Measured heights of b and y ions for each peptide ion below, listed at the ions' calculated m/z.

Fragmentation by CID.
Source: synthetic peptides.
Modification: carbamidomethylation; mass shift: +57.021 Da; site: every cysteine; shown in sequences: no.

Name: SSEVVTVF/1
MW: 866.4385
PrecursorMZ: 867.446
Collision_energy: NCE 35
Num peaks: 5
403.18 5 b4
465.27 3 y4
502.25 21 b5
603.30 26 b6
702.37 100 b7

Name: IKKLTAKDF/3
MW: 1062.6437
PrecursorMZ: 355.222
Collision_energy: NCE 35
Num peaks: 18
166.09 6 y1
242.19 8 b2
281.11 4 y2
291.15 5 y5++
292.71 3 b5++
328.23 2 b6++
347.69 2 y6++
370.28 4 b3
392.28 13 b7++
409.21 3 y3
411.74 20 y7++
449.79 19 b8++
475.79 100 y8++
480.25 12 y4
483.37 3 b4
581.29 6 y5
694.38 3 y6
822.47 1 y7

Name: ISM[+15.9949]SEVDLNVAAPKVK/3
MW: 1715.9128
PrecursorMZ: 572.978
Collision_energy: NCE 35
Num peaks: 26
201.12 5 b2
307.21 2 y6++
348.16 3 b3
356.74 3 y7++
374.28 1 y3
413.76 5 y8++
435.19 2 b4
470.30 7 y9++
471.33 20 y4
527.82 7 y10++
542.37 12 y5
564.23 13 b5
577.35 3 y11++
613.40 46 y6
641.87 10 y12++
663.30 4 b6
685.39 64 y13++
712.47 7 y7
736.38 3 b14++
758.91 95 y14++
778.33 9 b7
785.91 4 b15++
802.42 100 y15++
826.51 3 y8
891.41 3 b8
1005.46 8 b9

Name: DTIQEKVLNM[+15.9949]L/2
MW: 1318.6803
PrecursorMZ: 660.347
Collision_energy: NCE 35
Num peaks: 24
217.08 2 b2
279.14 13 y2
330.17 6 b3
358.18 2 b6++
393.18 63 y3
458.22 6 b4
464.26 1 b8++
495.77 6 y8++
506.26 22 y4
521.28 4 b9++
552.31 16 y9++
587.27 21 b5
594.80 68 b10++
602.83 8 y10++
605.33 14 y5
715.36 8 b6
733.43 22 y6
814.43 28 b7
862.47 23 y7
927.51 100 b8
990.53 20 y8
1041.56 16 b9
1103.61 1 y9
1188.59 1 b10

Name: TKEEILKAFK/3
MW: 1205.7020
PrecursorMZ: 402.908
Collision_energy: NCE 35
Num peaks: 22
147.11 15 y1
180.10 4 b3++
183.11 1 y3++
230.15 10 b2
244.62 1 b4++
247.16 3 y4++
294.18 18 y2
303.70 7 y5++
359.19 7 b3
360.24 21 y6++
365.22 18 y3
424.77 7 y7++
457.27 3 b8++
488.24 9 b4
489.29 100 y8++
493.31 16 y4
530.81 6 b9++
553.33 25 y9++
601.32 12 b5
606.40 21 y5
714.40 4 b6
719.48 3 y6

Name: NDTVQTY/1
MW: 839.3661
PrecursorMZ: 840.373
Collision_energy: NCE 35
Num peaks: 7
331.12 8 b3
411.19 42 y3
430.19 21 b4
510.26 7 y4
558.25 41 b5
611.30 6 y5
659.30 100 b6

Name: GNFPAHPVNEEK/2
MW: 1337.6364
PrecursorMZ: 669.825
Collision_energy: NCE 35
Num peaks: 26
276.16 11 y2
319.14 11 b3
405.20 2 y3
410.71 1 b8++
416.19 2 b4
426.71 14 y7++
462.23 2 y8++
467.73 4 b9++
487.23 4 b5
510.76 100 y9++
519.24 10 y4
532.25 2 b10++
584.29 64 y10++
596.77 17 b11++
618.31 8 y5
624.29 54 b6
641.31 9 y11++
715.36 97 y6
820.41 13 b8
852.42 27 y7
923.46 14 y8
934.45 5 b9
1020.51 79 y9
1063.50 37 b10
1167.58 4 y10
1192.54 16 b11

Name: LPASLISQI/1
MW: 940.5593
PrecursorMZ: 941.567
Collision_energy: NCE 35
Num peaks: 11
282.18 1 b3
347.19 3 y3
369.21 19 b4
460.28 3 y4
482.30 56 b5
573.36 3 y5
595.38 70 b6
660.39 5 y6
682.41 21 b7
810.47 100 b8
828.48 18 y8

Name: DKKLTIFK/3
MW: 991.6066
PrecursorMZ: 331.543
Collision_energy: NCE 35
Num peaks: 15
147.11 38 y1
186.62 25 b3++
204.14 12 y3++
243.16 12 b4++
244.13 25 b2
254.66 25 y4++
294.18 100 y2
311.20 38 y5++
350.22 12 b6++
372.22 25 b3
375.25 63 y6++
407.27 75 y3
423.76 50 b7++
439.30 38 y7++
508.31 38 y4

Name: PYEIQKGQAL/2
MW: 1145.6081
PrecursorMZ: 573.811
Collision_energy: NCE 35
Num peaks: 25
203.14 7 y2
258.66 6 y5++
261.12 37 b2
322.69 2 y6++
331.20 2 y3
379.23 1 y7++
380.21 1 b6++
388.22 13 y4
390.17 56 b3
408.72 11 b7++
443.75 13 y8++
472.75 24 b8++
503.25 54 b4
508.26 55 b9++
516.31 30 y5
525.28 39 y9++
631.31 60 b5
644.37 39 y6
757.46 58 y7
759.40 34 b6
816.43 10 b7
886.50 100 y8
944.48 22 b8
1015.52 4 b9
1049.56 17 y9

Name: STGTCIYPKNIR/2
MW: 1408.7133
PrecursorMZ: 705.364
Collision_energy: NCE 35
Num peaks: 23
246.11 2 b3
288.20 2 y2
347.16 3 b4
395.73 1 y6++
402.25 7 y3
507.19 2 b5
530.34 4 y4
532.29 15 y8++
561.77 2 b10++
582.81 18 y9++
611.32 45 y10++
618.31 2 b11++
620.27 5 b6
627.39 100 y5
661.85 11 y11++
783.33 4 b7
790.46 88 y6
903.54 29 y7
1063.57 23 y8
1122.52 2 b10
1164.62 4 y9
1221.64 4 y10
1235.61 6 b11

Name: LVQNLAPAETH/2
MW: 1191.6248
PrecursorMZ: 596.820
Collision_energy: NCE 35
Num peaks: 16
213.16 3 b2
257.12 3 y2
341.22 10 b3
386.17 2 y3
455.26 6 b4
457.20 2 y4
490.74 50 y9++
540.28 9 y10++
554.26 92 y5
568.35 57 b5
625.29 100 y6
639.38 30 b6
738.38 10 y7
852.42 18 y8
936.51 2 b9
980.48 6 y9

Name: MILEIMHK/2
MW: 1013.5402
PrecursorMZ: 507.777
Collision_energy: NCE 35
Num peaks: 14
245.13 24 b2
284.17 3 y2
358.22 6 b3
385.72 18 y6++
415.21 6 y3
442.26 11 y7++
487.26 6 b4
528.30 11 y4
600.34 4 b5
657.34 24 y5
731.38 2 b6
770.42 100 y6
868.44 7 b7
883.51 8 y7